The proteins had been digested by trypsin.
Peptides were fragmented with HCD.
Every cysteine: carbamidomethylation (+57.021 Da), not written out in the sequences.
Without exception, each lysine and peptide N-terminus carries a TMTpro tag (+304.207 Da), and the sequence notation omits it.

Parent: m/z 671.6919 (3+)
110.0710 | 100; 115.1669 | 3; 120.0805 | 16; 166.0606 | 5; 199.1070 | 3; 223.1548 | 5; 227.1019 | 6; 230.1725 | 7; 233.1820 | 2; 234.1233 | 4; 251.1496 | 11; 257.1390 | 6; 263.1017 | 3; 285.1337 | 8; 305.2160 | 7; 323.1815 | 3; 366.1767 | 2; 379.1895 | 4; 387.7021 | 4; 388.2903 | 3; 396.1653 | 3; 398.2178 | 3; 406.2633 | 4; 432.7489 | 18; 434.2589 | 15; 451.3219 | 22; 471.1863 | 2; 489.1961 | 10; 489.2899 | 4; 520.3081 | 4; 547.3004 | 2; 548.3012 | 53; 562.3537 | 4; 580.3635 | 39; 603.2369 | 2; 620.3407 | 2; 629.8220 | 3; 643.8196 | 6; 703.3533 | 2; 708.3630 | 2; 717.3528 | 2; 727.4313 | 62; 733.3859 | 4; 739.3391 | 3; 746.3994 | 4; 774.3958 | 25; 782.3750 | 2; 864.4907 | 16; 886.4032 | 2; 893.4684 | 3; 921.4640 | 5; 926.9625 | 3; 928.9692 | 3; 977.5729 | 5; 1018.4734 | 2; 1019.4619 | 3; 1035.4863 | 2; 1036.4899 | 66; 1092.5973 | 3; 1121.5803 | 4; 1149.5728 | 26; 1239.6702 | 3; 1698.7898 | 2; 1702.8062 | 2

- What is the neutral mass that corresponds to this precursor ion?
  Neutral mass: 2012.054 Da; formula: (m/z − 1.00728) × 3.

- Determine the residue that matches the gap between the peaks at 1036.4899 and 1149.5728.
  The separation is 113.0829, consistent with leucine or isoleucine (L/I) at residue mass 113.0841.

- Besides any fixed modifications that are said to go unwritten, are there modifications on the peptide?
  No reportable modification.

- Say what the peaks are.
  451.3219,y(1)
580.3635,y(2)
727.4313,y(3)
864.4907,y(4)
432.7489,y(4) 2+
977.5729,y(5)
489.2899,y(5) 2+
1092.5973,y(6)
1239.6702,y(7)
620.3407,y(7) 2+
733.3859,y(9) 2+
434.2589,b(1)
548.3012,b(2)
774.3958,b(4)
921.4640,b(5)
1036.4899,b(6)
1149.5728,b(7)
643.8196,b(8) 2+
717.3528,b(9) 2+
562.3537,y(2)-H2O
1018.4734,b(6)-H2O
1019.4619,b(6)-NH3
406.2633,a(1)
520.3081,a(2)
746.3994,a(4)
893.4684,a(5)
1121.5803,a(7)
199.1070,internal PE-CO
223.1548,internal LH-CO
227.1019,internal PE
251.1496,internal LH
257.1390,internal HF-CO
263.1017,internal FD
285.1337,internal HF
366.1767,internal DLH
398.2178,internal LHF
489.1961,internal PEFD
739.3391,internal PEFDLH
110.0710,immonium H
120.0805,immonium F
305.2160,cleaved tag

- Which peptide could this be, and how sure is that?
  ENPEFDLHFEK
Match probability: 0.99

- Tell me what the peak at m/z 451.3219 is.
  m/z 451.3219: y(1), the last residue (K), charge 1+.